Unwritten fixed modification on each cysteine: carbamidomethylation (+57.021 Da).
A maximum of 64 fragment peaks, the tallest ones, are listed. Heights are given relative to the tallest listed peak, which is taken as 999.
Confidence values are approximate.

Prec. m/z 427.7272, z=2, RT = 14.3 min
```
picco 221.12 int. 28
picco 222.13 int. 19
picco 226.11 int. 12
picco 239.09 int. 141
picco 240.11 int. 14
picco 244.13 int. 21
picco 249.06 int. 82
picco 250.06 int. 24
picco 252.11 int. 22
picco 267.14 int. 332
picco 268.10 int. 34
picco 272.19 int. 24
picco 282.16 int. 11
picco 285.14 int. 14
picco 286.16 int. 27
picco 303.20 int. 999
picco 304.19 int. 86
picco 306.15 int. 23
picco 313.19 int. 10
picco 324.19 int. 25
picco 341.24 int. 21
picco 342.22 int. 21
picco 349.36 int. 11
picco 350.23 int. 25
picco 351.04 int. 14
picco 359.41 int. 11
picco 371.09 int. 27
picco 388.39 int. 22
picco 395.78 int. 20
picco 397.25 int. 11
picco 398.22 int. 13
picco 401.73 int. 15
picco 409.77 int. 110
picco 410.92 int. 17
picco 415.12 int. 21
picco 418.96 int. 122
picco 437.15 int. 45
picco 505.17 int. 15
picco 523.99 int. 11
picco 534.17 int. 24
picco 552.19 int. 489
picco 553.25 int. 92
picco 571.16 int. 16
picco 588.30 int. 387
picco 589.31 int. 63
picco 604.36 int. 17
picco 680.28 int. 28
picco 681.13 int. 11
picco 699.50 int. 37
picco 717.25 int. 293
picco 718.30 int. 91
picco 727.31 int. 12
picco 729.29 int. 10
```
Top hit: HEGIDKR
Posterior probability: 0.99
PTMs: none; Formula: C35H59N13O12; Precursor mass error: -0.9 ppm; Explained intensity: 80%; Bonds covered: 6 of 6; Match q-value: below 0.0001; Source protein: Ribonuclease Y (rny, O31774); Observed mass: 853.440 Da; Stretches of unproven order: none
Explained peaks: a2 (239.09); b2-H2O (249.06); b2 (267.14); y2-NH3 (286.16); y2 (303.20); b3-H2O (306.15); b3 (324.19); precursor-H2O^2+ (418.96); b4 (437.15); b5-H2O (534.17); b5 (552.19); b5 M+1 (553.25); y5 (588.30); y5 M+1 (589.31); b6 (680.28); b6 M+1 (681.13); y6 (717.25); y6 M+1 (718.30)

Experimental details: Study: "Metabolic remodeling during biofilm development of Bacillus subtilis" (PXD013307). Material from Bacillus subtilis subsp. subtilis NCIB 3610 = ATCC 6051 = DSM 10 was analysed. Experimental condition: strain: NCIB 3610; material: pellicle biofilm cells; time: 28 h. The proteins were cleaved with trypsin. Fragmentation was carried out by HCD. Fragment m/z values are accurate only to about 0.5.